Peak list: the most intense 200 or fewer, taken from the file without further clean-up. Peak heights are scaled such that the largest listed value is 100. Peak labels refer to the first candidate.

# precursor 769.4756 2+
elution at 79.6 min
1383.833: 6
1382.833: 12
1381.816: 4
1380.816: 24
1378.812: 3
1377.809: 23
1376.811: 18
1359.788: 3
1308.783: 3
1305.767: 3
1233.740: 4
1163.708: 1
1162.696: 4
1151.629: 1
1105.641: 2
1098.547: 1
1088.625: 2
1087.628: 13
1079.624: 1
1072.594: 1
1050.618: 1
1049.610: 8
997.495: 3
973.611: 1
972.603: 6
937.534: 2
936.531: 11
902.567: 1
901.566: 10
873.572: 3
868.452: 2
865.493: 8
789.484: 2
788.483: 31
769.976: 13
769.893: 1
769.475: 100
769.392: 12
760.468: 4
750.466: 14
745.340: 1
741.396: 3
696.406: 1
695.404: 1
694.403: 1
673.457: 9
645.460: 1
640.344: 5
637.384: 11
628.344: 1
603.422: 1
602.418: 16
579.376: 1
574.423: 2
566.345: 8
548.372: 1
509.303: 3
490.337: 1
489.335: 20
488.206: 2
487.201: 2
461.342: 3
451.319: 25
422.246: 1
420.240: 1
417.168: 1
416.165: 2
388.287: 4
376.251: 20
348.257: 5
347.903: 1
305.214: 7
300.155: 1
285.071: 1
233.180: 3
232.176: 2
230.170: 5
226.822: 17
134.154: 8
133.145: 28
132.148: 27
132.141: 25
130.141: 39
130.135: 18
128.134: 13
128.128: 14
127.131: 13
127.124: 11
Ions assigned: tag reporter 127.124; tag reporter 127.131; tag reporter 128.128; tag reporter 128.134; tag reporter 130.135; tag reporter 130.141; tag reporter 132.141; tag reporter 132.148; tag reporter 133.145; tag reporter 134.154; int(LAD) 300.155; cleaved tag 305.214; a1 348.257; b1 376.251; y1 451.319; a2 461.342; b2 489.335; b2 M+1 490.337; y2 566.345; a3 574.423; b3 602.418; b3 M+1 603.422; y3 637.384; a4 645.460; b4 673.457; y4 750.466; precursor-H2O++ 760.468; precursor++ 769.475; precursor++ M+1 769.976; b5 788.483; b5 M+1 789.484; y5 865.493; a6 873.572; b6 901.566; b6 M+1 902.567; y6 936.531; y6 M+1 937.534; b7 972.603; b7 M+1 973.611; y7 1049.610; y7 M+1 1050.618; b8 1087.628; b8 M+1 1088.625; y8 1162.696; y8 M+1 1163.708
Interpretation: (+304.21)-ALLADIADK(+304.21) - firm
Chemical formula: C57[13C]14H122N12[15N]4O20
Precursor mass error: -0.4 ppm
Share of listed intensity explained: 75%
Bonds covered: 8 of 8
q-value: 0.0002
Protein match: Polyribonucleotide nucleotidyltransferase (pnp, Q6MMS2)
Protein positions: 278-286
Protein's organism: Bdellovibrio bacteriovorus
Observed mass: 1536.937 Da
Order not fixed by the main ion series: none

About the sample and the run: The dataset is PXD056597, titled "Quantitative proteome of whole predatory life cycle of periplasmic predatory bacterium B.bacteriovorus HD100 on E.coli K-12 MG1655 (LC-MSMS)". The biological material was derived from Bdellovibrio bacteriovorus HD100. Recorded for this sample: strain: HD100 and K-12 MG1655; material: cell pellet; genotype: wild type; medium: Ca/HEPES buffer. The proteins had been digested by trypsin. Recorded on Orbitrap Fusion Lumos.